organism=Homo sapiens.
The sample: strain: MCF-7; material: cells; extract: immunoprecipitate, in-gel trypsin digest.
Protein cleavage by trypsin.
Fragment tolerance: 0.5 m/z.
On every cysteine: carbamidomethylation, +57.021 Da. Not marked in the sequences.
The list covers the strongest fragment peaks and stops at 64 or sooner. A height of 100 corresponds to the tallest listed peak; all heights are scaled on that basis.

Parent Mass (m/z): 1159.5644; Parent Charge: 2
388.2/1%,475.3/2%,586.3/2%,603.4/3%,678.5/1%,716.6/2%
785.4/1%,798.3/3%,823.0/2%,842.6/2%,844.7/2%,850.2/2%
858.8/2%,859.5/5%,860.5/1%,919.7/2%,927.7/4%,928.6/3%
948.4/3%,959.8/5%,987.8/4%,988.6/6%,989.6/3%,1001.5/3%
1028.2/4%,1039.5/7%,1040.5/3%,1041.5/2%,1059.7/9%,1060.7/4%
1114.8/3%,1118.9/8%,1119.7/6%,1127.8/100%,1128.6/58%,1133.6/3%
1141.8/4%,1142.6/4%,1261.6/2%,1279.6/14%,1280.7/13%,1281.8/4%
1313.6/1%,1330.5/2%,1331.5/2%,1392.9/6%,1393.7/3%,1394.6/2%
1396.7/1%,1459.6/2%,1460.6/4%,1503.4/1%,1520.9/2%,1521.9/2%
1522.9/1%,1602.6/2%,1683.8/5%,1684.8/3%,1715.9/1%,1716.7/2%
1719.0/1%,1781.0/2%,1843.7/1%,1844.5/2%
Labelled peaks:
- 475.3: y5+
- 603.4: y6+
- 716.6: y7+
- 859.5: y8+
- 988.6: y9+
- 1279.6: y11+
- 1392.9: y12+
- 1520.9: y13+
- 1683.8: y14+
- 1059.7: y18++
- 798.3: b7+
- 1039.5: b9+
- 1459.6: b12+
- 1602.6: b13+
- 1715.9: b14+
- 1133.6: y10-H2O+
- 1313.6: b11-NH3+
- 860.5: y8+ isotope
- 989.6: y9+ isotope
- 1040.5: b9+ isotope
- 1280.7: y11+ isotope
- 1393.7: y12+ isotope
- 1521.9: y13+ isotope
- 1684.8: y14+ isotope
Peptide candidates:
1) AEAESM[Oxidation]YQIKYEE[Methyl]LQSLAGK | 90%
PTMs: oxidation on M6 and methylation on E13
Elemental formula: C101H160N24O36S
Intensity explained: 29%
Bond coverage: 10 of 19
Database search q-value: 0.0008
Source protein: Keratin, type II cytoskeletal 8 (KRT8, P05787)
Protein positions: 276-295
Species: Homo sapiens
Order taken from the database: A1-E2, A3-M6, K10-Y11, S16-K20